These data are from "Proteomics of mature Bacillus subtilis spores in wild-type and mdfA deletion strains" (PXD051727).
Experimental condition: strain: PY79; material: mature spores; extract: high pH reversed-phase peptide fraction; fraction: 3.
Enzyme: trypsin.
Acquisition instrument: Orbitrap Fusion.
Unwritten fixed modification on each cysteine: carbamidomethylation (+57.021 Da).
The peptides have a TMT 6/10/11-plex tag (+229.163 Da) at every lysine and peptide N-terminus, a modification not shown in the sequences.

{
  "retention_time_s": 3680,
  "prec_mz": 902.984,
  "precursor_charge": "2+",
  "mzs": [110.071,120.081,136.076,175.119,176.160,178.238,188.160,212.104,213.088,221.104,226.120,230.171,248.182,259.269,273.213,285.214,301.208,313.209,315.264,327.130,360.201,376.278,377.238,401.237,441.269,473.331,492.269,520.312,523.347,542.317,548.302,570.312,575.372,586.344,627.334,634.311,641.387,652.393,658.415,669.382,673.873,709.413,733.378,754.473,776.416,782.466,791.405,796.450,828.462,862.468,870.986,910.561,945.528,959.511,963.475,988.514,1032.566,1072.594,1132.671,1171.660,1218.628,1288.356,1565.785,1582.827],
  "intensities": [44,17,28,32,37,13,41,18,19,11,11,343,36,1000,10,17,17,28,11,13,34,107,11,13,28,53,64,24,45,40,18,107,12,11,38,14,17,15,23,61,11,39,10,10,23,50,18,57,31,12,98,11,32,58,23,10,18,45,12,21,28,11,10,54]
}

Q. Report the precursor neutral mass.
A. Subtract 1.00728 from the m/z and multiply the result by 2: 1803.953 Da.

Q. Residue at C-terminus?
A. Lysine (K).

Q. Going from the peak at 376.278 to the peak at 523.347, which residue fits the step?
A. A residue mass of 147.068, that of phenylalanine (F), matches the observed gap of 147.069.

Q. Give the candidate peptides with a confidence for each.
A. M(ox)QEVLYSGEFK 99%

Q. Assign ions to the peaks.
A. 376.278: y1; 523.347: y2; 652.393: y3; 709.413: y4; 796.450: y5; 959.511: y6; 1072.594: y7; 1171.660: y8; 634.311: b3; 733.378: b4; 441.269: b2-CH4SO; 570.312: b3-CH4SO; 669.382: b4-CH4SO; 782.466: b5-CH4SO; 828.462: b5-H2O; 945.528: b6-CH4SO; 1032.566: b7-CH4SO; 1218.628: b9-CH4SO; 870.986: precursor-CH4SO²⁺; 120.081: Imm-F; 136.076: Imm-Y; 230.171: intact tag